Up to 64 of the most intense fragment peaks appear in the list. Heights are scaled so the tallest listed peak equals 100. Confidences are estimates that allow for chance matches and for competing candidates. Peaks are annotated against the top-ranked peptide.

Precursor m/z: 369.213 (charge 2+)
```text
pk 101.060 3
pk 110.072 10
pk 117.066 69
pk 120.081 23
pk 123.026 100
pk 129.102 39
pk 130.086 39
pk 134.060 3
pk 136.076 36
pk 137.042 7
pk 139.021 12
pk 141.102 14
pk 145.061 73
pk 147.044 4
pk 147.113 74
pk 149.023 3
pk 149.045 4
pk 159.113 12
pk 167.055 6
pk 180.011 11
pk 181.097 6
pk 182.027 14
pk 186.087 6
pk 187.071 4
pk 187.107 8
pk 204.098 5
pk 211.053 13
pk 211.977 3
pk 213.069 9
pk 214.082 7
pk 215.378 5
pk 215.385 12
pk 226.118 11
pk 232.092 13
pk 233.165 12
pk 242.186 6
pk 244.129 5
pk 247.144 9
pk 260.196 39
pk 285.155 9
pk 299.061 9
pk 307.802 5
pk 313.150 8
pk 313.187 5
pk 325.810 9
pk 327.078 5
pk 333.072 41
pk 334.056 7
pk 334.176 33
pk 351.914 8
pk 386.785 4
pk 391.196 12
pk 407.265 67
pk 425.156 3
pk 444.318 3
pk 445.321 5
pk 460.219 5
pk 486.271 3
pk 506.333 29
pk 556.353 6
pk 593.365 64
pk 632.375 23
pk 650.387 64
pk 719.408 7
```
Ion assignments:
m/z 117.066: a2
m/z 120.081: immonium F
m/z 129.102: y1-H2O
m/z 130.086: y1-NH3
m/z 145.061: b2
m/z 147.113: y1
m/z 159.113: internal SV-CO
m/z 187.107: internal SV
m/z 204.098: a3
m/z 214.082: b3-H2O
m/z 226.118: internal GSV-H2O
m/z 232.092: b3
m/z 242.186: y2-H2O
m/z 244.129: internal GSV
m/z 247.144: internal VF
m/z 260.196: y2
m/z 313.150: b4-H2O
m/z 334.176: internal SVF
m/z 391.196: internal GSVF
m/z 407.265: y3
m/z 460.219: b5-H2O
m/z 506.333: y4
m/z 593.365: y5
m/z 632.375: y6-H2O
m/z 650.387: y6
Putative peptide: SGSVFIK
Est. probability: 99%
Modifications: none; Elemental formula: C34H56N8O10; Calculated monoisotopic mass: 736.4119 Da; Share of listed intensity explained: 63%; Backbone bonds with an ion: 6 of 6; Source protein: Phycobilisome 8.9 kDa linker polypeptide, phycocyanin-associated, rod (cpcD, P73202); Organism: Synechocystis sp.; Measured neutral mass: 736.411 Da

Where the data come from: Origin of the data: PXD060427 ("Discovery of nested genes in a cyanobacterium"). Sample source (organism): Synechocystis sp. PCC 6803. Recorded for this sample: strain: PCC 6803 wild type; material: cells; genotype: wild type carrying rhamnose-inducible FLAG-tagged protein plasmid; medium: CD medium, high-density cultivation; time: 24 h after rhamnose induction; extract: anti-FLAG co-immunoprecipitation eluate. The enzyme used for digestion was trypsin. Instrument for these spectra: Q Exactive HF. The software merged each recognised isotope cluster into one peak at charge 1.